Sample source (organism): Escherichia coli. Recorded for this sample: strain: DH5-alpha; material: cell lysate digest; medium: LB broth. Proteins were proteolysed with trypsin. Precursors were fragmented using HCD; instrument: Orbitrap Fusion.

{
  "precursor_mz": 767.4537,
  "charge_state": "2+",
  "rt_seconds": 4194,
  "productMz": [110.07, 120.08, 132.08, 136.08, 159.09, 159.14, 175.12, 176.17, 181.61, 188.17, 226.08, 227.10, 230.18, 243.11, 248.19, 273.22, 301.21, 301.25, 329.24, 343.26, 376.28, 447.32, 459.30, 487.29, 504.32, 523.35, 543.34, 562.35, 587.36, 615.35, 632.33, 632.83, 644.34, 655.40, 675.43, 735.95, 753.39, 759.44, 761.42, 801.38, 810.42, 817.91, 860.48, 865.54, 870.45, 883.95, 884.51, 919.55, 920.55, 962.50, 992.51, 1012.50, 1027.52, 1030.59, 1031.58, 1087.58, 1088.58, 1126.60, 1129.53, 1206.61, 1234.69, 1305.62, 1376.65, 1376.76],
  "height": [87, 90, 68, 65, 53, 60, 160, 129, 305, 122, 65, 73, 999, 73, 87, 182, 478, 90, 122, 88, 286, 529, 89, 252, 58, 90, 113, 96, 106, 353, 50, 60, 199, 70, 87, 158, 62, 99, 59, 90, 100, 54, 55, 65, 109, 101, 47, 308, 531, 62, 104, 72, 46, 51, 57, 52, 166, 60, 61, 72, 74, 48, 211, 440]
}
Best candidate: [TMT6plex]-AWQPFLDAK[TMT6plex]
Probability: 0.99
Next best: none in contention
Elemental formula: C68[13C]8H114N14[15N]2O17 | Calculated monoisotopic mass: 1532.8757 Da | Precursor mass error: +11.2 ppm | Cleavages seen: 7 of 8 | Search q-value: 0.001 | Protein: Inorganic triphosphatase (ygiF, P30871) | Order not fixed by the main ion series: P4-F5
Peak assignments:
  120.08 immonium F
  159.09 immonium W
  273.22 a1
  301.21 b1
  376.28 y1
  447.32 y2
  459.30 a2
  487.29 b2
  562.35 y3
  587.36 a3
  615.35 b3
  675.43 y4
  919.55 y6
  1030.59 y7-17
  1031.58 y7-17 isotope
  1087.58 b7